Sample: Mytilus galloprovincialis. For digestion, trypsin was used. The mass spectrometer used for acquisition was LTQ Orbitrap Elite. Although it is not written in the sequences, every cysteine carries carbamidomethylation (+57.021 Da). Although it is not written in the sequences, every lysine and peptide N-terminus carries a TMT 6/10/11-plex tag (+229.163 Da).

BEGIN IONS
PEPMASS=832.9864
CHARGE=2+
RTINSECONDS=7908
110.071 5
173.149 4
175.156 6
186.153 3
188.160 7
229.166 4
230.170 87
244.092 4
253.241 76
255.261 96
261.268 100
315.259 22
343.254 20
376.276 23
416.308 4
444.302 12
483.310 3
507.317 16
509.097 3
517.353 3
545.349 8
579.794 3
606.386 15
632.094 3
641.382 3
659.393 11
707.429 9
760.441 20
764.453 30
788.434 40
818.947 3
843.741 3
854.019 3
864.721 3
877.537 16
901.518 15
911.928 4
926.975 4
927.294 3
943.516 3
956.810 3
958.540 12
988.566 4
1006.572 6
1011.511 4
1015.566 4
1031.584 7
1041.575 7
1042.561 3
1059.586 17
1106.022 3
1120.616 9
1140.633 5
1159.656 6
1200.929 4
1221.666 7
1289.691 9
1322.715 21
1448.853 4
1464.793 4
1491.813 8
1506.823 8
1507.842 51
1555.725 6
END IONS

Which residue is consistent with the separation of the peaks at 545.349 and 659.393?
A difference of 114.044 is observed; it matches asparagine (N), residue mass 114.043.

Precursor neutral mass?
Using (m/z − 1.00728) × 2, the mass is 1663.958 Da.

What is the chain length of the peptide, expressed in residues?
Peptide length = 11 residues.

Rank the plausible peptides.
ITTNELGTVMK (prob. 0.99)

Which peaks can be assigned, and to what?
y1 (376.276); y2 (507.317); y3 (606.386); y4 (707.429); y5 (764.453); y6 (877.537); y7 (1006.572); y8 (1120.616); y9 (1221.666); y10 (1322.715); b1 (343.254); b2 (444.302); b3 (545.349); b4 (659.393); b5 (788.434); b6 (901.518); b7 (958.540); b8 (1059.586); b10 (1289.691); y7-H2O (988.566); b4-H2O (641.382); b8-H2O (1041.575); b8-NH3 (1042.561); a1 (315.259); a2 (416.308); a3 (517.353); a5 (760.441); intact tag (230.170)

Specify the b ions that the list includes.
b1, b2, b3, b4, b5, b6, b7, b8 and b10.

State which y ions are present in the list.
y1, y2, y3, y4, y5, y6, y7, y8, y9 and y10.

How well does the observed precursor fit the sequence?
Referenced to the computed m/z of 832.9865, the error is -0.1 ppm.